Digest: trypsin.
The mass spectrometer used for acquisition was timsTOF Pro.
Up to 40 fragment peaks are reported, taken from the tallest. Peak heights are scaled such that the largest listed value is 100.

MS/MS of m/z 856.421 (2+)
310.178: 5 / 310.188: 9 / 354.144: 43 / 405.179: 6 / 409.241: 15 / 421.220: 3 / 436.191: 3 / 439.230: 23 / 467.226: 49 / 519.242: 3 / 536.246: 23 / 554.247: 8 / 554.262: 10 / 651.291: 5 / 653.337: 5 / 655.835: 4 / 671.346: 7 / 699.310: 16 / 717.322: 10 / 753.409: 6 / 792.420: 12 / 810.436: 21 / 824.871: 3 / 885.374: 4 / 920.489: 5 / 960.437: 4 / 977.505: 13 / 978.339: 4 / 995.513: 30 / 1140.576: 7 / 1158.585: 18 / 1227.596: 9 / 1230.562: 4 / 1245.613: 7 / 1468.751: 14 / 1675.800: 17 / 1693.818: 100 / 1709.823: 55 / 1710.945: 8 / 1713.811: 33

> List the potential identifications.
[Gln->pyro-Glu]-QNQISYGQGSGTVVYK, high, 99%

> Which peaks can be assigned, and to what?
310.178 y2; 354.144 b3; 409.241 y3; 439.230 a4; 467.226 b4; 536.246 b5-H2O; 554.262 b5; 671.346 y13-NH3²⁺; 699.310 b6-H2O; 717.322 b6; 753.409 y7; 792.420 y8-H2O; 810.436 y8; 885.374 b8-NH3; 920.489 y9-H2O; 977.505 y10-H2O; 995.513 y10; 1140.576 y11-H2O; 1158.585 y11; 1227.596 y12-H2O; 1245.613 y12; 1468.751 y14-H2O

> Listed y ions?
y2, y3, y7, y8, y10, y11 and y12.

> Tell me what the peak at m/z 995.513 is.
Ion y10 is the peak at m/z 995.513: the last 10 residues (GQGSGTVVYK), charge 1+.